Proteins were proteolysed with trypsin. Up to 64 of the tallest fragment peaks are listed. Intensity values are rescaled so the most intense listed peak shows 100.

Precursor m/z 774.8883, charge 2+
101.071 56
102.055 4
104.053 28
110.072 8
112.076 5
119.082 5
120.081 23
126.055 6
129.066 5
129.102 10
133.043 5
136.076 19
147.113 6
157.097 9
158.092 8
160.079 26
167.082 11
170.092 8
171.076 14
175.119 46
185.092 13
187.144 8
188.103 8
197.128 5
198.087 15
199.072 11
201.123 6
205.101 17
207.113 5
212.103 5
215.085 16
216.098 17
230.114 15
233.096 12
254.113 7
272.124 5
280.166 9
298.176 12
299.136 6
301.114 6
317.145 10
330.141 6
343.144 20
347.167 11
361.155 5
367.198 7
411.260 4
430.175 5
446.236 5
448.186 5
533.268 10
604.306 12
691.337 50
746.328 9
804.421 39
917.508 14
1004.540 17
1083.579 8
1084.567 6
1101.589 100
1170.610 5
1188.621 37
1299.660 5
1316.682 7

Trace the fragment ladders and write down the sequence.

The precursor is at m/z 774.8883, its charge is 2+, and its neutral mass is 1547.762 Da.

We read the y series from the C-terminus, starting from water plus a proton (19.018):
y1 175.119: +156.101 = R
y3 347.167: +172.048 = a gap that could be D + G
y4 446.236: +99.069 = V
y5 533.268: +87.032 = S
y6 604.306: +71.038 = A
y7 691.337: +87.031 = S
y8 804.421: +113.084 = L/I
y9 917.508: +113.087 = L/I
y10 1004.540: +87.032 = S
y11 1101.589: +97.049 = P
y12 1188.621: +87.032 = S
y13 1316.682: +128.061 = Q
Spacing between the final y ion and MH+: 232.09 = a gap that could be M + T

The b series is read from the N-terminus and starts from a proton (1.007):
b2 233.096: +232.089 = a gap that could be M + T
b3 361.155: +128.059 = Q
b4 448.186: +87.031 = S

Reading, N- to C-terminus: {232.089}QSPSLLSASV{172.048}R (unresolved stretches are given as masses). Each L may be isoleucine.

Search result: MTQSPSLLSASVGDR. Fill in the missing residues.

MT weighs 232.088, for the gap of 232.089.
GD weighs 172.048, for the gap of 172.048.
The whole peptide comes to 1547.761 Da, against 1547.762 measured.

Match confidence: 0.99
Labelled peaks:
  1101.589 y11
  101.071 Q immonium
  691.337 y7
  175.119 y1
  804.421 y8
  1188.621 y12
  104.053 M immonium
  343.144 b3-H2O
  1004.540 y10
  216.098 QS internal
  205.101 a2
  215.085 b2-H2O
  230.114 TQ internal
  198.087 QS-H2O internal
  917.508 y9
  185.092 SP internal
  604.306 y6
  233.096 b2
  298.176 PSL internal
  167.082 SP-H2O internal
  347.167 y3
  317.145 TQS internal
  129.102 VG-CO internal
  533.268 y5
  280.166 PSL-H2O internal
  157.097 VG internal
  188.103 QS-CO internal
  158.092 y1-NH3
  1083.579 y11-H2O
  1316.682 y13
  254.113 SPS-H2O internal
  299.136 TQS-H2O internal
  330.141 y3-NH3
  1084.567 y11-NH3
  201.123 SL internal
  446.236 y4
  448.186 b4
  1299.660 y13-NH3
  212.103 TQ-H2O internal
  1170.610 y12-H2O
  361.155 b3
  430.175 b4-H2O
  272.124 SPS internal
  411.260 PSLL internal